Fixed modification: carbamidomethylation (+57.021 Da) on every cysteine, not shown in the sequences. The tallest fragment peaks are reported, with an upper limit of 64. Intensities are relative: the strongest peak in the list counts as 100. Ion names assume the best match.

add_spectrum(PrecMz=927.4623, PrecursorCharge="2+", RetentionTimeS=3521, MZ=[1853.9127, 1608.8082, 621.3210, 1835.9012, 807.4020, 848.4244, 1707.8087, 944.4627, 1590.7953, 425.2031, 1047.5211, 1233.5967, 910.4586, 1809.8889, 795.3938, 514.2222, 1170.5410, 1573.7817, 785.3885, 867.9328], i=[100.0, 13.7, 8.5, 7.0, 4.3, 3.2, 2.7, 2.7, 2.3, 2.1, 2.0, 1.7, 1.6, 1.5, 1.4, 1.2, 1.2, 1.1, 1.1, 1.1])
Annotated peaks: y3 425.20 | y5 621.32 | y6 807.40 | y7 944.46 | y14 1608.81 | y15^2 848.42 | b6 514.22 | b10 910.46 | b11 1047.52 | b12 1233.60 | b16 1707.81 | y14-18 1590.80 | y16-18^2 867.93 | precursor 1853.91
Interpretation: TGSPNGPSLVHWPVYDK
Estimated confidence: 99%
Molecular formula: C85H124N22O25
Precursor mass error: -0.4 ppm
Share of listed intensity explained: 92%
Neutral mass: 1852.910 Da
Order not fixed by the main ion series: T1-G2, P4-G6, P7-V10, P13-V14, Y15-D16

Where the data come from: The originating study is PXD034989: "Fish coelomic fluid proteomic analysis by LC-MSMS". The peptides come from proteins digested with trypsin. The instrument used was timsTOF Pro.